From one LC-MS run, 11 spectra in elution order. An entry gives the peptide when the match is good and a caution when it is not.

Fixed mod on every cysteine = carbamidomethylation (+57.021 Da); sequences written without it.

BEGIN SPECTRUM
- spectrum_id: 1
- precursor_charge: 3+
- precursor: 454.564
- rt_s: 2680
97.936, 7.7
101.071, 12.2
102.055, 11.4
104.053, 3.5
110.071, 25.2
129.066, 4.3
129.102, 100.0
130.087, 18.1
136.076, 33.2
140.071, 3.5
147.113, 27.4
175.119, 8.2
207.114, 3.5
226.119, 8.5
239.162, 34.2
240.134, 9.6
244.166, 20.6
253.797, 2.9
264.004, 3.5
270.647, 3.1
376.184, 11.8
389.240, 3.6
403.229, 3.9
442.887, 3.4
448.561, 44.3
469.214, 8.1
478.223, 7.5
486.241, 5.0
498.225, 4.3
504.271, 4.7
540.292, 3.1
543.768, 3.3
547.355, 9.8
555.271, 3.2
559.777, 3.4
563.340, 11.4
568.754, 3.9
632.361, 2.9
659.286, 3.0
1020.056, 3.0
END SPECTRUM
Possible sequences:
1) EKEEVDKDIEK, probable
Peaks accounted for:
102.055 a1+
129.102 y1-H2O+
130.087 y1-NH3+
147.113 y1+
240.134 b2-H2O+
389.240 y3+
448.561 prec-H2O+++
478.223 b8-H2O++
504.271 y4+
543.768 b9++
632.361 y5+

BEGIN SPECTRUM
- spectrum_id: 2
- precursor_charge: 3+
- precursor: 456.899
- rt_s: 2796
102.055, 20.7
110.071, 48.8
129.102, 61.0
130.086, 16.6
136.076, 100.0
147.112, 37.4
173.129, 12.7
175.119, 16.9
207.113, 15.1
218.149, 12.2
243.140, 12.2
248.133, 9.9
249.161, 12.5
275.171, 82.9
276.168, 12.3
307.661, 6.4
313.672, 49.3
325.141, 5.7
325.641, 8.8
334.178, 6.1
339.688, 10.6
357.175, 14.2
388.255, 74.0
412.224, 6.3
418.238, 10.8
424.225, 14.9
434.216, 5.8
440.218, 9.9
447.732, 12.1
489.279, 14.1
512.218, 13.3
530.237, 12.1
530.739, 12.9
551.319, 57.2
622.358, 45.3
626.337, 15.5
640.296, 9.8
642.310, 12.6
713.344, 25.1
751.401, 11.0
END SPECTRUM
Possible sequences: unassigned

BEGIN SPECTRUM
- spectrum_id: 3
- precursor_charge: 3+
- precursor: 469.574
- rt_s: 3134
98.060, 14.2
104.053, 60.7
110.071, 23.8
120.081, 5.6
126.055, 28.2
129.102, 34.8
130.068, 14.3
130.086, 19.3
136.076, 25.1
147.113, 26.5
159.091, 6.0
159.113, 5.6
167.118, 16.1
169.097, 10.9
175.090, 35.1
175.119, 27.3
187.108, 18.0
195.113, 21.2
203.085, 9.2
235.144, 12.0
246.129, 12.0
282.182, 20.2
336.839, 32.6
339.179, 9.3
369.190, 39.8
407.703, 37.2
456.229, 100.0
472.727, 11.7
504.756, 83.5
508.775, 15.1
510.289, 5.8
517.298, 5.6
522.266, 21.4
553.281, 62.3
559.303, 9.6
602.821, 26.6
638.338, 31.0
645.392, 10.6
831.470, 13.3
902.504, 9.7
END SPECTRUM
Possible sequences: no reliable match

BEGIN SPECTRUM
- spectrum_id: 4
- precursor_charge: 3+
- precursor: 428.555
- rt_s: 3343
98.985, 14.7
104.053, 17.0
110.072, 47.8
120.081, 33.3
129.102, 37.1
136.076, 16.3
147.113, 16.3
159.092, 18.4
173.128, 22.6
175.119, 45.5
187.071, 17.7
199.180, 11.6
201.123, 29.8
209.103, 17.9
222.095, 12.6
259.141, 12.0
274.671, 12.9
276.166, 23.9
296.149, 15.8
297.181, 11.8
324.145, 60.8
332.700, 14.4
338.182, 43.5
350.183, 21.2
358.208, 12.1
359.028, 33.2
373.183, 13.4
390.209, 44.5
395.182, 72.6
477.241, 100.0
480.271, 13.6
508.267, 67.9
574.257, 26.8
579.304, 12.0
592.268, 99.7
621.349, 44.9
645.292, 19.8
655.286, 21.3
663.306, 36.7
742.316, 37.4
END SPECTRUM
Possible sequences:
1) HLPEDPRYTR, unlikely
Peaks accounted for:
110.072 H immonium
136.076 Y immonium
175.119 y1+
259.141 y2-NH3+
276.166 y2+
338.182 y5-NH3++
477.241 b4+
574.257 b5-H2O+
592.268 b5+

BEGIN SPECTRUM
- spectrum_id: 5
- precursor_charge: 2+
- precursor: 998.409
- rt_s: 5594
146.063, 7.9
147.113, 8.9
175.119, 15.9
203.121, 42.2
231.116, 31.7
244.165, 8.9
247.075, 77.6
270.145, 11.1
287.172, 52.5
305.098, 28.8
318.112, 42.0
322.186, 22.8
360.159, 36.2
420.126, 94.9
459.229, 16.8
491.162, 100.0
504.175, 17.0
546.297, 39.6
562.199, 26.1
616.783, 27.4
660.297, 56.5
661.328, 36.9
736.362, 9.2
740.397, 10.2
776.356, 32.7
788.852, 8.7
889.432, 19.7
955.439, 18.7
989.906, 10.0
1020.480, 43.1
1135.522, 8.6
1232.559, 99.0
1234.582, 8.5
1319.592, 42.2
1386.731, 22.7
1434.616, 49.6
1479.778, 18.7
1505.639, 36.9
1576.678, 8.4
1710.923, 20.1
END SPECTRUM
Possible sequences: unknown

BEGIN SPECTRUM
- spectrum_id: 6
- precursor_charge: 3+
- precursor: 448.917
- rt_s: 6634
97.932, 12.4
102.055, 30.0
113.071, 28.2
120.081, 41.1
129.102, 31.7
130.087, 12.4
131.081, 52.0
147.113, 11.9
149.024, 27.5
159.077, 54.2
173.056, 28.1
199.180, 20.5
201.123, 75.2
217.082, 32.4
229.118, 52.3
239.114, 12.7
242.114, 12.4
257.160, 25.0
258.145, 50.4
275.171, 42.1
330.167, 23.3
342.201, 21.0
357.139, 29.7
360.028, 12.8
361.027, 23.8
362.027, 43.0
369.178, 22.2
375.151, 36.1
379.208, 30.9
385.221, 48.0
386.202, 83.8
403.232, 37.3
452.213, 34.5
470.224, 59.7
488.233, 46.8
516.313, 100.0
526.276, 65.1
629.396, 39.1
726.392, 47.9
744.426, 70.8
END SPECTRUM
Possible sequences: unknown

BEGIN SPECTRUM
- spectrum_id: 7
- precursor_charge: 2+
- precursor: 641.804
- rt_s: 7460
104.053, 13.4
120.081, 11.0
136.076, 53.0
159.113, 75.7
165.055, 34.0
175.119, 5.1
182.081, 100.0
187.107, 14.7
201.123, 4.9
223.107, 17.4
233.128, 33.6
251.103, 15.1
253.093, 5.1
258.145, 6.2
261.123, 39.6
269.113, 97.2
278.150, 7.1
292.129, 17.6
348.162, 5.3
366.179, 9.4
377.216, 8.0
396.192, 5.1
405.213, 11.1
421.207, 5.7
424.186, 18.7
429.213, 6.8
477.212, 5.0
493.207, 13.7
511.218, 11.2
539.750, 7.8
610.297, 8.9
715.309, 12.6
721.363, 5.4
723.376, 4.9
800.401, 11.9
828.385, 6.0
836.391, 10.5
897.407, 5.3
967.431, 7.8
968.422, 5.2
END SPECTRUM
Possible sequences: unknown

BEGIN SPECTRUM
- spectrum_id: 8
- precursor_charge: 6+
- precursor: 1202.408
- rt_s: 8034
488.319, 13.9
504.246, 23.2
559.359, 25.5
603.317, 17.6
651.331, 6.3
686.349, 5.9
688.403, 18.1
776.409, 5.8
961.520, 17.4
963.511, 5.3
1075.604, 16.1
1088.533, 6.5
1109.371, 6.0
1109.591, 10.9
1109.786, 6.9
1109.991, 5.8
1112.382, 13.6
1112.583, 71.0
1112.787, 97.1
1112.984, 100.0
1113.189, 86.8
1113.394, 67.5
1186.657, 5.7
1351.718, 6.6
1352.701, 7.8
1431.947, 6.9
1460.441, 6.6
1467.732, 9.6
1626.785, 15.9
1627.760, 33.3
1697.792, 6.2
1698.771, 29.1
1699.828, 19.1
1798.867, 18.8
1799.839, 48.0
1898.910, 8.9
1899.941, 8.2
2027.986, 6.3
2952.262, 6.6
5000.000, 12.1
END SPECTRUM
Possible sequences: no confident match

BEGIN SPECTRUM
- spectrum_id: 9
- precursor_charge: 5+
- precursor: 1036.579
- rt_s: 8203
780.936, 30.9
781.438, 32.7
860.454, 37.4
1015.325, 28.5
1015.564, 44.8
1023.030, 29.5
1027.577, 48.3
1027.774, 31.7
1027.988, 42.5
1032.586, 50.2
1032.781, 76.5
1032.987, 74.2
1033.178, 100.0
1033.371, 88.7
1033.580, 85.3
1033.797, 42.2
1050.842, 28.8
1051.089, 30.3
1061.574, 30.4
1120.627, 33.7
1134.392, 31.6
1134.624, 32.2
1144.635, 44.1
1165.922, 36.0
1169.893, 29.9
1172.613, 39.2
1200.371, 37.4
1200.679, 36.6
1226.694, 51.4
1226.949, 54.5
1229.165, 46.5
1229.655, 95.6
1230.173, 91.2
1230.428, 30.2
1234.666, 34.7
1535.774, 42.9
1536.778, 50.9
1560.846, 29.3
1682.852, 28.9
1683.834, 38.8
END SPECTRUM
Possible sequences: no confident match

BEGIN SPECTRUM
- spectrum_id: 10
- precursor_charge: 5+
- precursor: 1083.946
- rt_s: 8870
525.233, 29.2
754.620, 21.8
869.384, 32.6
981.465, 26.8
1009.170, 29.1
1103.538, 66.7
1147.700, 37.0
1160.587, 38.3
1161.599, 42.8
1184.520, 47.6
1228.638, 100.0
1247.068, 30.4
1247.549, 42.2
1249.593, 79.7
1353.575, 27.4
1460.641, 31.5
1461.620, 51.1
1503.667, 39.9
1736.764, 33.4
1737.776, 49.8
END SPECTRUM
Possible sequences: not identified

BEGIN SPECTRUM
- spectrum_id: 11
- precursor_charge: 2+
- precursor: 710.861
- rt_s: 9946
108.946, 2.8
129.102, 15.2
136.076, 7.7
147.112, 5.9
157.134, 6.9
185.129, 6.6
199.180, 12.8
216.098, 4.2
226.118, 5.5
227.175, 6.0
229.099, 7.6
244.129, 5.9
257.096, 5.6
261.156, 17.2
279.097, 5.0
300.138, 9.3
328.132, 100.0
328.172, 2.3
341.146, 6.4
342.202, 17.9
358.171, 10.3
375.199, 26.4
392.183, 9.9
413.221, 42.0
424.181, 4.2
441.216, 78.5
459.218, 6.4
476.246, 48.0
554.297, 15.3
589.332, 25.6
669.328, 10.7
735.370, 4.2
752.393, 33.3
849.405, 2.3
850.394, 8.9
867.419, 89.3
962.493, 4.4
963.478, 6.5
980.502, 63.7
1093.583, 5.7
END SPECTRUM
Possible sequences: not identified

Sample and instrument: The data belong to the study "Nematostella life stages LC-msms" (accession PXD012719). Source organism: Nematostella vectensis. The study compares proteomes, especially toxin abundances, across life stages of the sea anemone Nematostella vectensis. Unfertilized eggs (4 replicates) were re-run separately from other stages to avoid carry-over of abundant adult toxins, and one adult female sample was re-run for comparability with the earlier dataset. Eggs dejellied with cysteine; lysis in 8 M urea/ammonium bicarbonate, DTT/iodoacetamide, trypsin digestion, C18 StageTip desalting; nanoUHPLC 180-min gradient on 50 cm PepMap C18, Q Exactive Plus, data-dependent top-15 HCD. Proteolysis: trypsin. Tandem mass spectra were obtained by HCD.